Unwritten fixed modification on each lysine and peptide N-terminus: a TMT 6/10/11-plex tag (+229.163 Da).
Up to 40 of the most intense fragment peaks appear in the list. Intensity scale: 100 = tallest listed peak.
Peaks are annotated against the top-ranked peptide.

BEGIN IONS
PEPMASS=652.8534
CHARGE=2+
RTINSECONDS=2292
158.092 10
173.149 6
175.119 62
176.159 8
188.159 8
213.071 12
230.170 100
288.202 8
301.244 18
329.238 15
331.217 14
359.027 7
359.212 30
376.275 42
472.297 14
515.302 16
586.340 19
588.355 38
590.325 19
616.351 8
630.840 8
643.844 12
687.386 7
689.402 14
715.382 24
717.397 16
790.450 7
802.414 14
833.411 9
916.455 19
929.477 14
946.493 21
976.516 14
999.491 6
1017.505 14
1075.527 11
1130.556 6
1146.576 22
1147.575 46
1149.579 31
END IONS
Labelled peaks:
| m/z | ion |
|---|---|
| 175.119 | y1 +R |
| 288.202 | y2 +I |
| 590.325 | y5 +SNT |
| 833.411 | y7 +NE |
| 946.493 | y8 +L |
| 359.212 | b1 +E |
| 472.297 | b2 +L |
| 586.340 | b3 +N |
| 715.382 | b4 +E |
| 802.414 | b5 +S |
| 916.455 | b6 +N |
| 1017.505 | b7 +T |
| 158.092 | y1-NH3 |
| 999.491 | b7-H2O |
| 331.217 | a1 |
| 687.386 | a4 |
| 643.844 | p-H2O++ |
| 230.170 | whole tag |
Top hit: ELNESNTIR [very high]
Modifications: only the fixed ones; Calculated monoisotopic mass: 1303.6935 Da; Backbone bonds with an ion: 8 of 8; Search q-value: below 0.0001; Source protein: Titin (TTN, A0A5F5PKC5); Protein's organism: Equus caballus; Precursor neutral mass: 1303.692 Da
Likely also present: VGETTPDK, charge 2, m/z 652.87; its peaks: y1 376.275, b3 515.302, y3 588.355, b4 616.351, y4 689.402, b5 717.397, y5 790.450, b7 929.477, y7 976.516

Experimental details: Species of origin: Equus caballus. Conditions of this sample: strain: Warmblood; material: gluteus medius muscle; mixed groups: myofibrillar myopathy and control horses in one TMT10 set; extract: RIPA buffer protein extract, tryptic peptides. The digest was prepared with trypsin. Data acquired on Q Exactive HF.